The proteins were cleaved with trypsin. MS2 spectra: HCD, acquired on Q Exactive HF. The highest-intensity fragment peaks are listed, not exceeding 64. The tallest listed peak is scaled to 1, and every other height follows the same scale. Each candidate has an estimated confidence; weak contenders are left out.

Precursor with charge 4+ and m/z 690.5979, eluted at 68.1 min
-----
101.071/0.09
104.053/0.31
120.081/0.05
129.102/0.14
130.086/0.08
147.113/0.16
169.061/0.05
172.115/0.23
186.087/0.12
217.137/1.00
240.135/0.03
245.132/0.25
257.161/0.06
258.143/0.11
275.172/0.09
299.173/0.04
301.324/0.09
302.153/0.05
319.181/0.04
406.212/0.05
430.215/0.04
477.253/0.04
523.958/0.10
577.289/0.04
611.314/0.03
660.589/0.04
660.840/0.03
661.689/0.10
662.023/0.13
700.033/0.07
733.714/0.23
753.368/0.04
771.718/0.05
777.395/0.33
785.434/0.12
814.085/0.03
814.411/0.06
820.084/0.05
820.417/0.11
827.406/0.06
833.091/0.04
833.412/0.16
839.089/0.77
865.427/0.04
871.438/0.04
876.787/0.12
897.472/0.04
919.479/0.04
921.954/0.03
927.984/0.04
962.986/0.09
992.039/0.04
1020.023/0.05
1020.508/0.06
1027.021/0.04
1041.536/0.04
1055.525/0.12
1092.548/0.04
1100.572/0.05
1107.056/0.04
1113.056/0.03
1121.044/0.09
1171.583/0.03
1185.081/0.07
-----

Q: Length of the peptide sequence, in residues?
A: Its length is 26 residues.

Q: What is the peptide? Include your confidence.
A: MLGQMTDQVADLRARGQGASPVAMQK
Assignment confidence: very strong, 99%

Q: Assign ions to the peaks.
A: 101.071 is Imm-Q, 104.053 is Imm-M, 129.102 is y1-H2O, 130.086 is y1-NH3, 147.113 is y1, 186.087 is int. GQ, 217.137 is a2, 245.132 is b2, 257.161 is y2-H2O, 258.143 is y2-NH3, 275.172 is y2, 299.173 is int. LGQ, 302.153 is b3, 406.212 is y3, 430.215 is b4, 477.253 is y4, 523.958 is y15+++, 661.689 is y19+++, 662.023 is y19+++ isotope, 700.033 is y20+++, 733.714 is y21+++, 777.395 is y22+++, 785.434 is y15++, 814.411 is y8-NH3, 820.084 is y23+++, 820.417 is y23+++ isotope, 839.089 is y24+++, 871.438 is y9-NH3, 876.787 is y25+++, 919.479 is y18-NH3++, 992.039 is y19++, 1055.525 is y11-H2O, 1092.548 is b21++